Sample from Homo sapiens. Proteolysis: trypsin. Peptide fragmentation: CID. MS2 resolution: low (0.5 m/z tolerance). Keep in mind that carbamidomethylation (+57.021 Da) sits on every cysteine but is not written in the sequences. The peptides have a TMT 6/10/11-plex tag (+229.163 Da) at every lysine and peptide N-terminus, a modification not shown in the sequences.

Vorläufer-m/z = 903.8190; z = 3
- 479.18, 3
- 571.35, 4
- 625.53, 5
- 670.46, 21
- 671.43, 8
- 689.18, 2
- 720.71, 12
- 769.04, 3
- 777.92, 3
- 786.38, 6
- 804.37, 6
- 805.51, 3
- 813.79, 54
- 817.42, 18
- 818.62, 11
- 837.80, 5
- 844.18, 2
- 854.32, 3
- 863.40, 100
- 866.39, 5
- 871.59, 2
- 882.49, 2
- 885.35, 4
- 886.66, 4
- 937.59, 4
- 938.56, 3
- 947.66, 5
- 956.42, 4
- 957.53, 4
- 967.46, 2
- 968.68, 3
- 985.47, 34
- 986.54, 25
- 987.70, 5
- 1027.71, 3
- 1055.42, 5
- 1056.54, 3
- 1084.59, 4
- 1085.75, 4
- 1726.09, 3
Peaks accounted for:
- 479.18: y(4)
- 817.42: y(8)
- 985.47: y(10)
- 1084.59: y(11)
- 571.35: b(3)
- 670.46: b(4)
- 937.59: b(7)
- 720.71: b(12)++
- 777.92: b(13)++
- 813.79: b(14)++
- 863.40: b(15)++
- 967.46: y(10)-H2O
- 769.04: b(13)-H2O++
- 804.37: b(14)-H2O++
- 671.43: b(4) 13C
- 818.62: y(8) 13C
- 986.54: y(10) 13C
Match: ELVVPVAGSCVVDAVPAPGPSPSLY
ID confidence: very likely, 90%
Bonds covered: 9 of 24; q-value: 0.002; Source protein: Ephrin type-B receptor 4 (EPHB4, P54760); Protein positions: 214-238; Order not fixed by the main ion series: E1-V3, P5-A7, G8-V12, P16-A17, P18-S21, P22-Y25